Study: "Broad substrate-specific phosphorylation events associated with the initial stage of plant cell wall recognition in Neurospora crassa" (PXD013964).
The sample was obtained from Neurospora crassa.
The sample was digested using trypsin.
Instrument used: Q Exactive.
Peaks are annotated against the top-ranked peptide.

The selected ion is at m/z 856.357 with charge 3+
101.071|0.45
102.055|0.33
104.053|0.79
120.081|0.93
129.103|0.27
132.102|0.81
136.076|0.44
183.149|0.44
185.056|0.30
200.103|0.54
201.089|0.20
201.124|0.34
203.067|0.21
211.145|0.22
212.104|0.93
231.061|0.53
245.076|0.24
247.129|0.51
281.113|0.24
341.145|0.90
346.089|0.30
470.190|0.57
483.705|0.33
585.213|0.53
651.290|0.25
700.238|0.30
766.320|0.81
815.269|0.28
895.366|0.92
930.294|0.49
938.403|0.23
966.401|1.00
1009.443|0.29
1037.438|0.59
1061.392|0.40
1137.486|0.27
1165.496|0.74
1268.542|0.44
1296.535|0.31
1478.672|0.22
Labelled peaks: y1+ +L at 132.102; y2+ +D at 247.129; y9+ at 1061.392; b5+ at 651.290; b6+ +D at 766.320; b7+ +E at 895.366; b8+ +A at 966.401; b8++ at 483.705; b9+ +A at 1037.438; b10+ +Q at 1165.496; b11+ +M at 1296.535; a8+ at 938.403; a9+ at 1009.443; a11+ at 1268.542; int PL-CO at 183.149; int AQ at 200.103; int AE at 201.089; int DD-CO at 203.067; int PL at 211.145; int PN at 212.104; int DD at 231.061; int DE at 245.076; int PNE at 341.145; int DDD at 346.089; int PNEE at 470.190; int PNEED at 585.213; int PNEEDD at 700.238; imm Q at 101.071; imm E at 102.055; imm M at 104.053; imm Y at 136.076
Leading candidate: YRAEMDEAAQMPLPNEEDDDDL 90%
Molecular formula: C105H159N27O44S2; Matched intensity: 82%; Bond coverage: 10 of 21; Protein: GTP-binding nuclear protein GSP1/Ran (ran, Q7RVL0); Taxon: Neurospora crassa; Measured neutral mass: 2566.049 Da; Stretches of unproven order: Y1-M5, P12-L13, P14-D20